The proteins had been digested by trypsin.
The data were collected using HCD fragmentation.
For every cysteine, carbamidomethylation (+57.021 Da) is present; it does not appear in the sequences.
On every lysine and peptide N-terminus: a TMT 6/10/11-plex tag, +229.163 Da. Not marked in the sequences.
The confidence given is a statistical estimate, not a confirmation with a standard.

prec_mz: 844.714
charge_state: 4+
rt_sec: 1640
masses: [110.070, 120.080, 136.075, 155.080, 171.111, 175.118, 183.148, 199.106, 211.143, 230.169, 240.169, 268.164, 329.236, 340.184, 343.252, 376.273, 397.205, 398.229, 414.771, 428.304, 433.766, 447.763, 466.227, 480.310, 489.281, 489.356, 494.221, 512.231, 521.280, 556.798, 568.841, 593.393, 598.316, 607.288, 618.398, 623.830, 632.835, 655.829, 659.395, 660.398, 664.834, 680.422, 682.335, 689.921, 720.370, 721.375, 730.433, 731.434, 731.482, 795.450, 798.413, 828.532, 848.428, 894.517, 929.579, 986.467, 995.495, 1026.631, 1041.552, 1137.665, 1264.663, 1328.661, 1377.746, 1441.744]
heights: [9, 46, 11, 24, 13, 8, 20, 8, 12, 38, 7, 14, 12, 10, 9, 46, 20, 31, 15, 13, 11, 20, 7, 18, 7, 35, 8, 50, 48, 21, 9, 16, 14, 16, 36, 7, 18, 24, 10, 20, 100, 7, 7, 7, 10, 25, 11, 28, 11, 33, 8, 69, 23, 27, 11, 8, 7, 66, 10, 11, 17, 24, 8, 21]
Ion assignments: 376.27 = y_1 +K; 489.36 = y_2 +L; 618.40 = y_3 +E; 731.48 = y_4 +L; 828.53 = y_5 +P; 414.77 = y_5++; 929.58 = y_6 +T; 1026.63 = y_7 +P; 343.25 = b_1 +I; 480.31 = b_2 +H; 593.39 = b_3 +I; 680.42 = b_4 +S; 795.45 = b_5 +D; 398.23 = b_5++; 894.52 = b_6 +V; 447.76 = b_6++; 1041.55 = b_7 +M[Oxidation]; 521.28 = b_7++; 556.80 = b_8++ +A; 1328.66 = b_10 +TD; 664.83 = b_10++; 1441.74 = b_11 +L; 721.38 = b_11++; 798.41 = b_13++ +PG; 1137.67 = y_8-NH3; 568.84 = y_8-H2O++; 598.32 = b_9-H2O++; 1264.66 = b_10-CH4SO; 655.83 = b_10-H2O++; 1377.75 = b_11-CH4SO; 155.08 = int(PG); 171.11 = int(GL); 183.15 = int(LP-CO); 199.11 = int(PT); 211.14 = int(LP); 268.16 = int(LPG); 340.18 = int(PLE); 397.21 = int(PGLE); 512.23 = int(PGLED); 110.07 = immonium H; 230.17 = intact tag
Peptide call: IHISDVM[Oxidation]ATDLPGLEDLGVQPTPLELK
Chance of being right: 99%
Modifications: oxidation on M7; Formula: C145[13C]8H253N33[15N]2O47S; Calculated mass: 3374.8413 Da; Bonds covered: 18 of 26; Stretches of unproven order: T9-D10, P12-G13, L14-Q20
Probably mixed in: FDDLQFFENCGGGSFGSVYR/3 at m/z 844.38, with 175.12 = y_1; 607.29 = b_3; 720.37 = b_4; 848.43 = b_5; 986.47 = y_10; 995.50 = b_6